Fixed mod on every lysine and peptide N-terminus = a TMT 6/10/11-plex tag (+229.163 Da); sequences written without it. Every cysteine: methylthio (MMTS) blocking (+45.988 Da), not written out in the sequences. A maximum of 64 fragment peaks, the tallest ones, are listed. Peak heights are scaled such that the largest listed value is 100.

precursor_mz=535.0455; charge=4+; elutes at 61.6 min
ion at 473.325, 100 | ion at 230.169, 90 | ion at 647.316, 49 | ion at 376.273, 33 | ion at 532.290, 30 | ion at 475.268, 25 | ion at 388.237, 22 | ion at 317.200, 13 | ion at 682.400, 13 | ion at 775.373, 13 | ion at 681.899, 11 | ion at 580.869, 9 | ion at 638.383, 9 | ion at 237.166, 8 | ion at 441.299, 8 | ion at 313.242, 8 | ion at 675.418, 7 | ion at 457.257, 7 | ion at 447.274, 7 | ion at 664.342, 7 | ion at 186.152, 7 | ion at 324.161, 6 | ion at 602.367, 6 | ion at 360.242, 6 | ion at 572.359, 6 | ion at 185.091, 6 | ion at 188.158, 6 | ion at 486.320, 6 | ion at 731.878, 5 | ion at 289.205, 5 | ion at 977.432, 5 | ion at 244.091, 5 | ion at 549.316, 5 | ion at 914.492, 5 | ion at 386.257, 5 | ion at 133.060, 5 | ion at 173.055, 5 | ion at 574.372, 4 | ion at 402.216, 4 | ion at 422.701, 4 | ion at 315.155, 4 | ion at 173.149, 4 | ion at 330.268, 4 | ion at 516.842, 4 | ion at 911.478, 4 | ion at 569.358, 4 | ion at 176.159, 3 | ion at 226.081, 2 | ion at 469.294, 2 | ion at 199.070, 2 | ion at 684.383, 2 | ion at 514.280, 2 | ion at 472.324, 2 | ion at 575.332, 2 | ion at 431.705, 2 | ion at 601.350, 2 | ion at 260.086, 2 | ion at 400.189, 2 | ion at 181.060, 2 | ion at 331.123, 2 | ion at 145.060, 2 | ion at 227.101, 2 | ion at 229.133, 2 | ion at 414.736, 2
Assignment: SASGDQSDQKTTPK [99%]
Modifications: only the fixed ones
Precursor error: -4.8 ppm
Explained intensity: 80%
Bonds covered: 13 of 13
Residues whose order the peaks leave open: none
Interpreted peaks:
* 376.27 = y1 +K
* 473.33 = y2 +P
* 237.17 = y2++
* 574.37 = y3 +T
* 675.42 = y4 +T
* 516.84 = y5++ +K
* 580.87 = y6++ +Q
* 638.38 = y7++ +D
* 681.90 = y8++ +S
* 317.20 = b1 +S
* 388.24 = b2 +A
* 475.27 = b3 +S
* 532.29 = b4 +G
* 647.32 = b5 +D
* 775.37 = b6 +Q
* 977.43 = b8 +SD
* 731.88 = b10++ +QK
* 572.36 = y6-NH3++
* 457.26 = b3-H2O
* 514.28 = b4-H2O
* 289.21 = a1
* 360.24 = a2
* 447.27 = a3
* 145.06 = internal SG
* 173.06 = internal GD
* 244.09 = internal DQ
* 260.09 = internal SGD
* 331.12 = internal DQS
* 486.32 = internal QK
* 601.35 = internal DQK
* 230.17 = intact tag
* 682.40 = y8++ iso1

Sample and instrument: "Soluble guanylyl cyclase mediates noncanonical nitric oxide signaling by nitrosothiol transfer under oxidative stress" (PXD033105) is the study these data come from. The study's record names Mus musculus and Rattus norvegicus. The study asks how soluble guanylyl cyclase (GC1) alpha subunit transfers nitrosothiols to other proteins (transnitrosation) under oxidative stress, including to oxidized thioredoxin 1 and RhoA. Cysteine S-nitrosation targets were identified by TMT-labelled quantitative proteomics with biotin-switch enrichment of modified peptides. The digesting enzyme was trypsin. Run on Q Exactive HF.